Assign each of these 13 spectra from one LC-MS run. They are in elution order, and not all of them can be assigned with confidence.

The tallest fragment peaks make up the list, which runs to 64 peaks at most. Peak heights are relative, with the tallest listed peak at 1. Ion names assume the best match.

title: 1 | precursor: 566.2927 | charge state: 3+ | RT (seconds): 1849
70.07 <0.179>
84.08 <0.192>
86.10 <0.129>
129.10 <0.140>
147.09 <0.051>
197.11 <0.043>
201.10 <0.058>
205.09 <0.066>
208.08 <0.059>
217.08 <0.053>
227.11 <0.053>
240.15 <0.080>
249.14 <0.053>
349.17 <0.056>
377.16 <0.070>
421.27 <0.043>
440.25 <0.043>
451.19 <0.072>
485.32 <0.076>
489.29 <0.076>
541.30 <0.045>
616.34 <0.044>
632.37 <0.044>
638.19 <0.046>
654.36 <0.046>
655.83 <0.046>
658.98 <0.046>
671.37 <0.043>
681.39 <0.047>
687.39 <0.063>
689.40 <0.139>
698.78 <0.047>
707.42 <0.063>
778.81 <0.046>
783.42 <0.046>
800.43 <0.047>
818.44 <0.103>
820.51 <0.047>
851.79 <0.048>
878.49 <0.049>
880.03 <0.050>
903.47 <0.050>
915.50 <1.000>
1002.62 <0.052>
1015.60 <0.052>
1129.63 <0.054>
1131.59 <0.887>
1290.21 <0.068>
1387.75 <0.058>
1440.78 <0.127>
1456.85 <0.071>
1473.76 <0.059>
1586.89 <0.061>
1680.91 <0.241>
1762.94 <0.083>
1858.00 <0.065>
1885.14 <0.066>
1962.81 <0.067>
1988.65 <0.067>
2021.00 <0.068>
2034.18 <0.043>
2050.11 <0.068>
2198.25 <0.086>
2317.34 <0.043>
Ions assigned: no assignments
Ranked matches: none found

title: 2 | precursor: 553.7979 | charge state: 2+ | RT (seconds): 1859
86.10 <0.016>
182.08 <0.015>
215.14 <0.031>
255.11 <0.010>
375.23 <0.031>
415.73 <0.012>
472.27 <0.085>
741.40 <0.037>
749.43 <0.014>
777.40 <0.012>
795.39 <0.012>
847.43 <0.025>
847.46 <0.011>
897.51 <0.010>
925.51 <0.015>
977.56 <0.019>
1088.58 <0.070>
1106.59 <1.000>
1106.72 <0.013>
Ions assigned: {"182.08": "y(1)", "749.43": "y(6)", "375.23": "y(6)++", "977.56": "y(8)", "741.40": "b(6)", "925.51": "b(8)", "847.43": "y(7)-NH3", "215.14": "a(2)", "1106.59": "p"}
Ranked matches:
1. EIDRARAIY (confidence 85%)
Precursor error: -6.1 ppm

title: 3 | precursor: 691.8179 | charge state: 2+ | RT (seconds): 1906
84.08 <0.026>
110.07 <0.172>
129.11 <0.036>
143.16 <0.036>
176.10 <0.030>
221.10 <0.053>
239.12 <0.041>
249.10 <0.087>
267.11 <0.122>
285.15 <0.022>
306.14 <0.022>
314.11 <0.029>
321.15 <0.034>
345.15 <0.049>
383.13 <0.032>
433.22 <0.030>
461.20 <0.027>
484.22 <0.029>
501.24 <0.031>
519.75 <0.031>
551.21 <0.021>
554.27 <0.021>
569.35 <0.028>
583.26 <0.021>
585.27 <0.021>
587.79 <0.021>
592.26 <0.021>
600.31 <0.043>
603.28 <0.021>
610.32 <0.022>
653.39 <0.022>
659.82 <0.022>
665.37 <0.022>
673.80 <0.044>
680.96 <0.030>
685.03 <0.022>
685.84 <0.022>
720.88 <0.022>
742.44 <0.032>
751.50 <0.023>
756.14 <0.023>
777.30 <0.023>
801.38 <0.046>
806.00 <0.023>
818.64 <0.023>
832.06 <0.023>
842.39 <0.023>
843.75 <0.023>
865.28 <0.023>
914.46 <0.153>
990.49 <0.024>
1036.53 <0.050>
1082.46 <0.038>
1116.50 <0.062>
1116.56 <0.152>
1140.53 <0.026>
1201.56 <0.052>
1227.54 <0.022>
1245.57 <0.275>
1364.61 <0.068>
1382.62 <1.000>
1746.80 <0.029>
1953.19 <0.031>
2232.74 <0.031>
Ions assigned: {"501.24": "y(3)", "600.31": "y(4)", "801.38": "y(6)", "914.46": "y(7)", "1245.57": "y(10)", "267.11": "b(2)", "519.75": "b(9)++", "1201.56": "b(10)", "484.22": "y(3)-NH3", "249.10": "b(2)-H2O", "239.12": "a(2)", "1382.62": "p", "110.07": "imm. H"}
Ranked matches:
1. HESDINSVRYY (confidence 99%)
Precursor error: -3.6 ppm

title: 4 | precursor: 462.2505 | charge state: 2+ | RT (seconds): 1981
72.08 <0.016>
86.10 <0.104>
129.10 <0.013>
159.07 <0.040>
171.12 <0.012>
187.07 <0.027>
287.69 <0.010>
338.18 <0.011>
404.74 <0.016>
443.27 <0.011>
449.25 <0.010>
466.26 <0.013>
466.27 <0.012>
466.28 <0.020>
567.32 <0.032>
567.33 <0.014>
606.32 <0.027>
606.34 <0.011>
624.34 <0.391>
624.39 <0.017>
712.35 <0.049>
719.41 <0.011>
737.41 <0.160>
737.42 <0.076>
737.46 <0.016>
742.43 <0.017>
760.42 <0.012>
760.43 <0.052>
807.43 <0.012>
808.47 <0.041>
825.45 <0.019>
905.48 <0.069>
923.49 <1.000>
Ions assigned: {"338.18": "y(2)", "466.27": "y(3)", "567.32": "y(4)", "624.34": "y(5)", "737.42": "y(6)", "808.47": "y(7)", "404.74": "y(7)++", "187.07": "b(2)", "742.43": "b(7)", "449.25": "y(3)-NH3", "606.34": "y(5)-H2O", "719.41": "y(6)-H2O", "159.07": "a(2)", "923.49": "p", "86.10": "imm. L/I"}
Ranked matches:
1. DAIGTKRY (confidence 99%)
Precursor error: -0.8 ppm

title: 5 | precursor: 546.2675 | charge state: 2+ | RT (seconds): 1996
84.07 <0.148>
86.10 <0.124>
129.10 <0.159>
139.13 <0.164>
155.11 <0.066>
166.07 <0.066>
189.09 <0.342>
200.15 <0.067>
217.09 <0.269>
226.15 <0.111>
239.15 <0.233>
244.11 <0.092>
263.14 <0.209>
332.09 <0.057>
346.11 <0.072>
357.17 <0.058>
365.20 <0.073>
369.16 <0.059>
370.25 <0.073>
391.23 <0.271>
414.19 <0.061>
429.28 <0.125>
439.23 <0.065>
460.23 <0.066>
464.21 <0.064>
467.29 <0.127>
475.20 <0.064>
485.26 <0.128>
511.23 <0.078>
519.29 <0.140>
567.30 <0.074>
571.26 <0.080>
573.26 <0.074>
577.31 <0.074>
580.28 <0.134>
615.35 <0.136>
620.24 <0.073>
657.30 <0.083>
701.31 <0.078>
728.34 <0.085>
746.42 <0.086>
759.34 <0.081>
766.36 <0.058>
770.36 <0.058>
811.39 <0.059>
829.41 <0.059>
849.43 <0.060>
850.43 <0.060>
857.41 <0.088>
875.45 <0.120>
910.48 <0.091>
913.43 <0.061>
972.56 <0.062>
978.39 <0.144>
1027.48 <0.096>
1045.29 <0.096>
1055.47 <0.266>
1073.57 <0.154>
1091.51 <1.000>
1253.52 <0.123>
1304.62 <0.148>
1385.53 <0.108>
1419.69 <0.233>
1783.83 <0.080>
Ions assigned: {"391.23": "y(3)", "519.29": "y(4)", "746.42": "y(6)", "875.45": "y(7)", "217.09": "b(2)", "573.26": "b(5)", "701.31": "b(6)", "829.41": "b(7)", "615.35": "y(5)-NH3", "365.20": "y(6)-NH3++", "811.39": "b(7)-H2O", "189.09": "a(2)"}
Ranked matches:
1. SEENIQKPF (confidence 99%)
Precursor error: -8.3 ppm

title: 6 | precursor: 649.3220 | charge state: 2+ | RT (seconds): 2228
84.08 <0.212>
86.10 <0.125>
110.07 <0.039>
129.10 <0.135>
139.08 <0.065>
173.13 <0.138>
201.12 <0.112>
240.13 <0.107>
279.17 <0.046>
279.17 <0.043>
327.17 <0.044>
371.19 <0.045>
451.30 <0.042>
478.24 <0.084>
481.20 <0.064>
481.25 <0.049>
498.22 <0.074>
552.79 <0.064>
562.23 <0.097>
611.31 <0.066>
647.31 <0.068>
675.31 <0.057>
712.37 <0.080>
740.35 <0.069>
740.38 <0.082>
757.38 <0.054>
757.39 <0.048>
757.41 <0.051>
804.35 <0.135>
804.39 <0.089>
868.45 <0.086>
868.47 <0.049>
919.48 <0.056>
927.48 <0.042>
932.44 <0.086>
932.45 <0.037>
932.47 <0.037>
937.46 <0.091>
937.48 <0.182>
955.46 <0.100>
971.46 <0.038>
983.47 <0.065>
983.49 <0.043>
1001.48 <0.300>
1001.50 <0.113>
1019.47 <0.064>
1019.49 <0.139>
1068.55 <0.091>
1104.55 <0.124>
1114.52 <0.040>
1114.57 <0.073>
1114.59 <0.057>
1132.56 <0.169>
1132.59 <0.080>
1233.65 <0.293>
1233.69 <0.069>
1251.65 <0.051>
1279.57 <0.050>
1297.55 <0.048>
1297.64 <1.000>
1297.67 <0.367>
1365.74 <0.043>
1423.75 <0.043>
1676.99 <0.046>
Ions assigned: {"279.17": "y(2)", "562.23": "b(4)", "675.31": "b(5)", "932.45": "b(7)", "1132.56": "b(9)", "740.35": "b(6)-CH4SO", "1001.48": "b(8)-H2O", "1114.57": "b(9)-H2O", "1297.64": "p"}
Ranked matches:
1. REM(ox)EIEKSLF (confidence 99%)
Precursor error: -6.9 ppm

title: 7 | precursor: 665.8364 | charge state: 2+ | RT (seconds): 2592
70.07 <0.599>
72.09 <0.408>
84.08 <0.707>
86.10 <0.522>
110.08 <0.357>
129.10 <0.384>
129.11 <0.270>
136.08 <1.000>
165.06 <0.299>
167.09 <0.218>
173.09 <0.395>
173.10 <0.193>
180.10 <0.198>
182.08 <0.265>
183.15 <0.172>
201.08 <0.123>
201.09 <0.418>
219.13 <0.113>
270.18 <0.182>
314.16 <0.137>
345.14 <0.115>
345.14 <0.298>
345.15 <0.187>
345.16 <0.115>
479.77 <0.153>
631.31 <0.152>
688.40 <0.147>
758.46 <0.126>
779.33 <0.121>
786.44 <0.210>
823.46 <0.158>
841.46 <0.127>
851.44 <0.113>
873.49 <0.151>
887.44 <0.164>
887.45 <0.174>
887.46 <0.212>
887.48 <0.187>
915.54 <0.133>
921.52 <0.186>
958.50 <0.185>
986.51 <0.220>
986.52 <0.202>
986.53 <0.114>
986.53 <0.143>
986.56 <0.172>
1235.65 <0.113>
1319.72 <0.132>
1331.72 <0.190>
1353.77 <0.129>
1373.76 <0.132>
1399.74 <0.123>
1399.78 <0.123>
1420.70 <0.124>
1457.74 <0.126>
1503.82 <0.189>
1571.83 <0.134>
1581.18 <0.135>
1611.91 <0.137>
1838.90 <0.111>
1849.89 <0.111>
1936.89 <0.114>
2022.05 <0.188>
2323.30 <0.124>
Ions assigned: {"182.08": "y(1)", "345.15": "y(2)", "201.09": "b(2)", "631.31": "b(6)", "887.46": "b(8)", "986.53": "b(9)", "173.09": "a(2)", "136.08": "imm. Y"}
Ranked matches:
1. AELM(ox)GLKQVYY (confidence 99%)
Precursor error: -4.2 ppm

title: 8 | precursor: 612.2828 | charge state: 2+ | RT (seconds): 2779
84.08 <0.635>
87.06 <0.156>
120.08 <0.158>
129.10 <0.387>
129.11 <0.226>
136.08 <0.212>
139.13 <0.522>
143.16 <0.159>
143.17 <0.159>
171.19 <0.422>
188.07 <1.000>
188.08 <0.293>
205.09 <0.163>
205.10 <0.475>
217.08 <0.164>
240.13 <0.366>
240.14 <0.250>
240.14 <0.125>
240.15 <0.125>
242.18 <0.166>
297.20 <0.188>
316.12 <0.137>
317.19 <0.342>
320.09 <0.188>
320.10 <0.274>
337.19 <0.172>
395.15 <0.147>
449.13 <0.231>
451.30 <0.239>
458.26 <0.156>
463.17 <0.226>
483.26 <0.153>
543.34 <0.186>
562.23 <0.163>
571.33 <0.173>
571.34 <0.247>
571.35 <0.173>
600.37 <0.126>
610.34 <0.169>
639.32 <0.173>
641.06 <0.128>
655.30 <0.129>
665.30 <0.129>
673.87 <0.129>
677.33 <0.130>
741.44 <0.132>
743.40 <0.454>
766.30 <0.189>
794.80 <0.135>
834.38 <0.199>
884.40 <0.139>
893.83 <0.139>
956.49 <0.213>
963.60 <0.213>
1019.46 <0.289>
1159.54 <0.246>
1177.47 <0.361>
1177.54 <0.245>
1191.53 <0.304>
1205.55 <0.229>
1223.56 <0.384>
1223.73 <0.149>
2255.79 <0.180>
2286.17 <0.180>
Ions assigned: {"205.10": "y(1)", "766.30": "y(6)", "458.26": "b(4)", "571.35": "b(5)", "743.40": "b(7)", "1019.46": "b(9)", "316.12": "y(2)-H2O", "463.17": "y(3)-H2O", "240.14": "b(2)-H2O", "610.34": "b(6)-H2O", "317.19": "a(3)", "1223.56": "p"}
Ranked matches:
1. KESLLGDM(ox)EW (confidence 90%)
Precursor error: -2.4 ppm

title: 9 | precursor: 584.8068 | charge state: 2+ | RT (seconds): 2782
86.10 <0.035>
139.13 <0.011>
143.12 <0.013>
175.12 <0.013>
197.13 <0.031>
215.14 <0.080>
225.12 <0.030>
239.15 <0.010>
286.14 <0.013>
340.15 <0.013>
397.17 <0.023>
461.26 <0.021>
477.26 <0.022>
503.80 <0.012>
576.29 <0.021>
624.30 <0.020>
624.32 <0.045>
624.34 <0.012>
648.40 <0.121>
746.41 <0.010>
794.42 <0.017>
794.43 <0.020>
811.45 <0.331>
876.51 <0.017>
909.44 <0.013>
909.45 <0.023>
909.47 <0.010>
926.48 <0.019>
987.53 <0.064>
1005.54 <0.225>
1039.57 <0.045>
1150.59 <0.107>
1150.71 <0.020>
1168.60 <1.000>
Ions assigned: {"811.45": "y(6)", "926.48": "y(7)", "1039.57": "y(8)", "987.53": "b(8)", "477.26": "y(3)-NH3", "624.32": "y(4)-NH3", "794.43": "y(6)-NH3", "909.45": "y(7)-NH3", "225.12": "b(2)-H2O", "340.15": "b(3)-H2O", "397.17": "b(4)-H2O", "215.14": "a(2)", "576.29": "p-NH3++", "1168.60": "p", "286.14": "int. LDG"}
Ranked matches:
1. ELDGLFRRY (confidence 99%)
Precursor error: -3.9 ppm

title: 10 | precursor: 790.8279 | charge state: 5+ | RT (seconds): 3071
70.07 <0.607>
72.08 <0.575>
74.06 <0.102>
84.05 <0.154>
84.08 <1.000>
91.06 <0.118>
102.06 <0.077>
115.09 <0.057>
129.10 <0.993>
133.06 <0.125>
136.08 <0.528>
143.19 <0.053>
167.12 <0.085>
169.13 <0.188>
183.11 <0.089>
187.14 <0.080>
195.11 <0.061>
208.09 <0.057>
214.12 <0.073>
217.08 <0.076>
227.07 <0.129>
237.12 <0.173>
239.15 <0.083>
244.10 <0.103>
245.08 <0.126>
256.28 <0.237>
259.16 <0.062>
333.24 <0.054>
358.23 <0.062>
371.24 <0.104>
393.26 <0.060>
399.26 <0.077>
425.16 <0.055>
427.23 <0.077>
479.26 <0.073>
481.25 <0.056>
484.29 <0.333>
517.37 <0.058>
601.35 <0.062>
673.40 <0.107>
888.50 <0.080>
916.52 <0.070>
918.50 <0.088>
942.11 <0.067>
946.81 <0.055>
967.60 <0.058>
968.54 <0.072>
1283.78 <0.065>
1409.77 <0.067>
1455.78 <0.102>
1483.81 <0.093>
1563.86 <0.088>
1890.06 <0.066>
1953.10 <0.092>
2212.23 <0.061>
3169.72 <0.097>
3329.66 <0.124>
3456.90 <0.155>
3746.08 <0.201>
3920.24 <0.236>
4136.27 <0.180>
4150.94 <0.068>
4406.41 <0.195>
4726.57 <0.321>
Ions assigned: no assignments
Ranked matches: no confident match

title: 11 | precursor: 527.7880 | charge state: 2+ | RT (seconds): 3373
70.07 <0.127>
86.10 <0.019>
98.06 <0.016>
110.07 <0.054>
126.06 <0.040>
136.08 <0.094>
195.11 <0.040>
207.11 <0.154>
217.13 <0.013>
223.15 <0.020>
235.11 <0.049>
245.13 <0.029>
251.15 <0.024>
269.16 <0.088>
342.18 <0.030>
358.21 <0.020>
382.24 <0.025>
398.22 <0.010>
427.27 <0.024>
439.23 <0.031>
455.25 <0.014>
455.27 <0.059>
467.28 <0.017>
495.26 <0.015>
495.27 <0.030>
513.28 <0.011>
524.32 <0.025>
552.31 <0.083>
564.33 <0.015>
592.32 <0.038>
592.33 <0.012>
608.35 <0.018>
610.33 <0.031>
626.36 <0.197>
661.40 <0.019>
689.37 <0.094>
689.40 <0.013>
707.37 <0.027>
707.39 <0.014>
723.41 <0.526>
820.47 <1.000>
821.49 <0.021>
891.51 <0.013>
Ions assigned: no assignments
Ranked matches: no confident match

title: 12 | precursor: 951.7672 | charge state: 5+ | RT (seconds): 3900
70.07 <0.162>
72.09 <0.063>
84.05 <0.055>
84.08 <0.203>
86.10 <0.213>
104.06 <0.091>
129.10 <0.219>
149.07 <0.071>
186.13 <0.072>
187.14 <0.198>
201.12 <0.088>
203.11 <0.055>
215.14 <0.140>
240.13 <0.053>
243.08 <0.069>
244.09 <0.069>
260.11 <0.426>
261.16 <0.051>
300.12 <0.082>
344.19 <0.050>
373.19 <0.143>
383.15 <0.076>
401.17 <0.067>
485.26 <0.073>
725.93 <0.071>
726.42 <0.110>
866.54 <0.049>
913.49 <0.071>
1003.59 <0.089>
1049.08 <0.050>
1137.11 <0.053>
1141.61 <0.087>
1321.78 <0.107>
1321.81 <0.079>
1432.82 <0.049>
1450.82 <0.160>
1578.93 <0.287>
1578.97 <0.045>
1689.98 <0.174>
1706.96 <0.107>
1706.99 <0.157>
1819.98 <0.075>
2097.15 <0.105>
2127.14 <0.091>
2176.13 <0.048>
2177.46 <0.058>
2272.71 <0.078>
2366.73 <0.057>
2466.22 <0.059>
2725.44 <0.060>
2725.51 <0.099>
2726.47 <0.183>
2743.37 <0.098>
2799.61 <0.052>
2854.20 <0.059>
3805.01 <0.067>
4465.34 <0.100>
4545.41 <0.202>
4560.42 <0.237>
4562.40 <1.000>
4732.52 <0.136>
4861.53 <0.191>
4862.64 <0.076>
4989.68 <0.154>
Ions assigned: no assignments
Ranked matches: no reliable match

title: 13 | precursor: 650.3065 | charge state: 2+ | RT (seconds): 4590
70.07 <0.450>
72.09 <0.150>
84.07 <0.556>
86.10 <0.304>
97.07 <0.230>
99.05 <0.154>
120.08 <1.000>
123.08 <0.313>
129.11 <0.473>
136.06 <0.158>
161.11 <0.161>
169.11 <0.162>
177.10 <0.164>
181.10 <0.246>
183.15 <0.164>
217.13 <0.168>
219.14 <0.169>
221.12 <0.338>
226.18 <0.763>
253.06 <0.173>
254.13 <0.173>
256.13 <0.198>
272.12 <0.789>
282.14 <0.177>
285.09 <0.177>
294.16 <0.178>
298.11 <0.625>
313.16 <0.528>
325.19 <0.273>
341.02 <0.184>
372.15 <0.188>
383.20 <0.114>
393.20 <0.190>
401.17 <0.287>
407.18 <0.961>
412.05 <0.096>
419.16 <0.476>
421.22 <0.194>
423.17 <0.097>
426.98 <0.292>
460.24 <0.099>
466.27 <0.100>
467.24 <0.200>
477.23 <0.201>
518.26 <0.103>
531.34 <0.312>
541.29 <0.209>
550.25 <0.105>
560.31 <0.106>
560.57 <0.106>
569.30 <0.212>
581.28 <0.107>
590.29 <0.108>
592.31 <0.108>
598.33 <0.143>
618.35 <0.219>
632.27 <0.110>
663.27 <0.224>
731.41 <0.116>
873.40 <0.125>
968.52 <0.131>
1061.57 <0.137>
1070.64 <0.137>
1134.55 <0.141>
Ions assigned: {"313.16": "y(2)", "272.12": "b(3)", "419.16": "b(4)", "873.40": "b(8)", "569.30": "int. PFPLN", "86.10": "imm. L/I", "120.08": "imm. F"}
Ranked matches:
1. AEAM(ox)PFPLNFF (confidence 90%)
Precursor error: -1.6 ppm

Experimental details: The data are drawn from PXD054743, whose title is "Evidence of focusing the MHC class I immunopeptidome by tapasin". organism=Homo sapiens. The study asks whether the peptide-editing chaperone tapasin focuses the MHC class I peptide repertoire toward high-affinity ligands. MHC class I peptides were eluted from 721.220 cells engineered to express tapasin and one of three closely related allomorphs: HLA-B*44:02 (tapasin dependent), HLA-B*44:05 (tapasin independent) or HLA-B*44:05 W147A (tapasin dependent). The peptides of each line were fractionated into pools and analysed by mass spectrometry. The sample: strain: LCL 721.220; material: B-lymphoblast cell line; genotype: HLA-B*44:02 with tapasin; extract: MHC class I immunoaffinity purified peptides, acid eluted; fraction: 2. Peptides analyzed as is, no protease digest. Acquired on TripleTOF 5600.